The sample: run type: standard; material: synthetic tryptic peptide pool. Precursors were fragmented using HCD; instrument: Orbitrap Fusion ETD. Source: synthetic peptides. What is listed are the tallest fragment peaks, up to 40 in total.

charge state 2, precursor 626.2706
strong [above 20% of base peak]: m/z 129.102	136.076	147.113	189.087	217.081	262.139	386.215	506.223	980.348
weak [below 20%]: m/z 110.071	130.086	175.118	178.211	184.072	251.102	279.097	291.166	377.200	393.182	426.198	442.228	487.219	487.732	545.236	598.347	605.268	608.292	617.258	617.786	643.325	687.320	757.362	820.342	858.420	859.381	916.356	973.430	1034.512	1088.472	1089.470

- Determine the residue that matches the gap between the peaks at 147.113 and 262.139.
  A residue mass of 115.027, that of aspartate (D), matches the observed gap of 115.026.

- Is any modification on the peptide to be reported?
  No modification to report.

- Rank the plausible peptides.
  {"YDDTNHIMDK": "confident, 99%"}

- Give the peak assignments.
  immonium H (110.071), y1-H2O (129.102), y1-NH3 (130.086), immonium Y (136.076), y1 (147.113), internal DT-CO (189.087), internal DT (217.081), a2 (251.102), y2 (262.139), b2 (279.097), y3 (393.182), y8++ (487.219), p-H2O++ (617.258), y5 (643.325), y6 (757.362), y7 (858.420), b7 (859.381), y8 (973.430), y9 (1088.472), y9 isotope (1089.470)

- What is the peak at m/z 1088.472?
  The ion at m/z 1088.472 is y9, corresponding to the last 9 residues (DDTNHIMDK), charge 1+.

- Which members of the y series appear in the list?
  y1, y2, y3, y5, y6, y7, y8 and y9.

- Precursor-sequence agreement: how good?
  Referenced to the computed m/z of 626.2692, the error is +2.3 ppm.